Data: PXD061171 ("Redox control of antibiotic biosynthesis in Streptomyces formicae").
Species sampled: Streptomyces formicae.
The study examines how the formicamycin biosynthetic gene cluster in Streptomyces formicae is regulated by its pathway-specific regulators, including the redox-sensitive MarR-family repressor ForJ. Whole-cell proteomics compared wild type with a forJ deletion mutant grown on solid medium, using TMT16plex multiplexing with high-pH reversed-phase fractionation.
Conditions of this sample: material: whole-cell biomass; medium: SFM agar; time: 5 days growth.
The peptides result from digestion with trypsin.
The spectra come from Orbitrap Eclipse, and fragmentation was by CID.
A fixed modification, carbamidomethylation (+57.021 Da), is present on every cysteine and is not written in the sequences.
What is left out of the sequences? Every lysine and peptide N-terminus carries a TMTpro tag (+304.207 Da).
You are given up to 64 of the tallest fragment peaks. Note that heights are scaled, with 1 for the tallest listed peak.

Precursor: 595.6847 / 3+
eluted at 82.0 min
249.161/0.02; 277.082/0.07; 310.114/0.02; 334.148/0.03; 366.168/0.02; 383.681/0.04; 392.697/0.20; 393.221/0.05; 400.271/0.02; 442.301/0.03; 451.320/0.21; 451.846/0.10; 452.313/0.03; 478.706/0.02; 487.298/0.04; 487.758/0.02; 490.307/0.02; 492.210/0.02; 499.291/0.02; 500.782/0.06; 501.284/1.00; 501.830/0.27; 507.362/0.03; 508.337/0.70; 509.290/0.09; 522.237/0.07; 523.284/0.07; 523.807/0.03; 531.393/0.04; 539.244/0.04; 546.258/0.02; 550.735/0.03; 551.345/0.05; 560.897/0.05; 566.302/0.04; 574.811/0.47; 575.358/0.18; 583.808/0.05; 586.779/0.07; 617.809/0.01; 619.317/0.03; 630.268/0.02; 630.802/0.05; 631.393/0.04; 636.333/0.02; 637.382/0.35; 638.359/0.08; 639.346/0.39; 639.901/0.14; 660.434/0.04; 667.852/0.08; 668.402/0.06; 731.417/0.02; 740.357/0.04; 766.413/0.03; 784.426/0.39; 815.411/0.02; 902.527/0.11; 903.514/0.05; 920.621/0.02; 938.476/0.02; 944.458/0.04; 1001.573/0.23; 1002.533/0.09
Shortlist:
#1 LIEAGNVFEGK [very high, 99%]
Modifications: only the fixed ones
Precursor mass error: -0.4 ppm
Intensity explained: 32%
Backbone bonds with an ion: 8 of 10
From protein: Histidine phosphatase family protein (KY5_4587, A0A291QDS7)
Taxon: Streptomyces formicae
Observed mass: 1784.032 Da
Stretches of unproven order: L1-I2, A4-G5
Fragment assignments:
249.161/0.02 unassigned; 277.082/0.07 unassigned; 310.114/0.02 unassigned; 334.148/0.03 unassigned; 366.168/0.02 unassigned; 383.681/0.04 unassigned; 392.697/0.20 unassigned; 393.221/0.05 unassigned; 400.271/0.02 unassigned; 442.301/0.03 unassigned; 451.320/0.21 y1; 451.846/0.10 unassigned; 452.313/0.03 unassigned; 478.706/0.02 unassigned; 487.298/0.04 unassigned; 487.758/0.02 unassigned; 490.307/0.02 unassigned; 492.210/0.02 unassigned; 499.291/0.02 y6++; 500.782/0.06 unassigned; 501.284/1.00 unassigned; 501.830/0.27 unassigned; 507.362/0.03 unassigned; 508.337/0.70 y2; 509.290/0.09 unassigned; 522.237/0.07 unassigned; 523.284/0.07 unassigned; 523.807/0.03 unassigned; 531.393/0.04 b2; 539.244/0.04 unassigned; 546.258/0.02 unassigned; 550.735/0.03 unassigned; 551.345/0.05 unassigned; 560.897/0.05 unassigned; 566.302/0.04 unassigned; 574.811/0.47 unassigned; 575.358/0.18 unassigned; 583.808/0.05 unassigned; 586.779/0.07 unassigned; 617.809/0.01 unassigned; 619.317/0.03 y9-NH3++; 630.268/0.02 unassigned; 630.802/0.05 unassigned; 631.393/0.04 unassigned; 636.333/0.02 unassigned; 637.382/0.35 y3; 638.359/0.08 unassigned; 639.346/0.39 unassigned; 639.901/0.14 unassigned; 660.434/0.04 b3; 667.852/0.08 unassigned; 668.402/0.06 unassigned; 731.417/0.02 unassigned; 740.357/0.04 unassigned; 766.413/0.03 y4-H2O; 784.426/0.39 y4; 815.411/0.02 unassigned; 902.527/0.11 b6; 903.514/0.05 unassigned; 920.621/0.02 unassigned; 938.476/0.02 unassigned; 944.458/0.04 unassigned; 1001.573/0.23 b7; 1002.533/0.09 unassigned